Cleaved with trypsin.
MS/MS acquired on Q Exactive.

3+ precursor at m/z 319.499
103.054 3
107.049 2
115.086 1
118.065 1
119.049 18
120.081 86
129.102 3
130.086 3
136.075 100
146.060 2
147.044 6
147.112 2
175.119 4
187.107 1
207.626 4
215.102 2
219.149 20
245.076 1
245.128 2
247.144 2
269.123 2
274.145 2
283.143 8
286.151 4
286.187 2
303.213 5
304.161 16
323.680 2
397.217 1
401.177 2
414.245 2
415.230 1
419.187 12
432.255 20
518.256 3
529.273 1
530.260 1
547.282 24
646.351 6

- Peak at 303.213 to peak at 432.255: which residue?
  That is a gap of 129.042, so it matches glutamate (E) (residue mass 129.043).

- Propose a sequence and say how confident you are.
  - YFVDERK - 99%

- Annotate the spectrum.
  120.081 (imm. F) | 129.102 (y1-H2O) | 130.086 (y1-NH3) | 136.075 (imm. Y) | 147.112 (y1) | 187.107 (internal-VD-CO) | 207.626 (y3-H2O++) | 215.102 (internal-VD) | 219.149 (internal-FV-CO) | 245.076 (internal-DE) | 247.144 (internal-FV) | 274.145 (y4++) | 283.143 (a2) | 286.151 (internal-ER) | 286.187 (y2-NH3) | 303.213 (y2) | 323.680 (y5++) | 397.217 (y6++) | 401.177 (internal-DER) | 414.245 (y3-H2O) | 415.230 (y3-NH3) | 432.255 (y3) | 529.273 (y4-H2O) | 530.260 (y4-NH3) | 547.282 (y4) | 646.351 (y5)

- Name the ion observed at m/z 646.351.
  m/z 646.351 is labelled y5, which refers to the last 5 residues (VDERK), charge 1+.

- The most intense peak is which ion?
  The identity of the m/z 136.075 peak is imm. Y: the immonium ion of tyrosine.

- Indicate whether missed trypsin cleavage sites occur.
  1 left uncut: after R6.